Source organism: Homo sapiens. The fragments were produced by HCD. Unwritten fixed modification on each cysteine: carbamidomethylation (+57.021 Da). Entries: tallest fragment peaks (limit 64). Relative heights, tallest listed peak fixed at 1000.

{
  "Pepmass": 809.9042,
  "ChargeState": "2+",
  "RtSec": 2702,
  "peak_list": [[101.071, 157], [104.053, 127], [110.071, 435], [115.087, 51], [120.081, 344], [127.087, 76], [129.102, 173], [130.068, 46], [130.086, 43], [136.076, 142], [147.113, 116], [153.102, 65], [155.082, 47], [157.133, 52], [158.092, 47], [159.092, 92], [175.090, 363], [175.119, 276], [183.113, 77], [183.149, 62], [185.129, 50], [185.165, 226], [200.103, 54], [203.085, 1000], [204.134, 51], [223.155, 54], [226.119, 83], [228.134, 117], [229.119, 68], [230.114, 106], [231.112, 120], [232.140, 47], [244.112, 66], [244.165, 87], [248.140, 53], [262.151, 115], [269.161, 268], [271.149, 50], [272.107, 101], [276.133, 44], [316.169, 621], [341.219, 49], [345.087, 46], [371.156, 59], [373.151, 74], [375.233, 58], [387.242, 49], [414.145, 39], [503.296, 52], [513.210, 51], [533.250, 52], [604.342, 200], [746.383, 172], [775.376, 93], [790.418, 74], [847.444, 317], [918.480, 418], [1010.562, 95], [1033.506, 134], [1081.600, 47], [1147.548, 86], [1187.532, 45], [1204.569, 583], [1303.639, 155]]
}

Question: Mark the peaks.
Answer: {"203.085": "b2", "316.169": "b3", "1204.569": "y11", "918.480": "y8", "175.090": "a2", "847.444": "y7", "175.119": "y1", "604.342": "y5", "101.071": "imm(Q)", "1303.639": "y12", "1033.506": "y9", "104.053": "imm(M)", "262.151": "y2", "230.114": "internal-TQ", "159.092": "imm(W)", "1147.548": "y10", "790.418": "y6", "375.233": "y3", "503.296": "y4", "157.133": "internal-AL-CO", "185.129": "internal-AL", "341.219": "internal-ALVG", "158.092": "y1-NH3"}

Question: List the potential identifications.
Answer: MALVGNDAGWTQISR
Conf.: 99%

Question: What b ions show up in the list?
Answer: b2 and b3.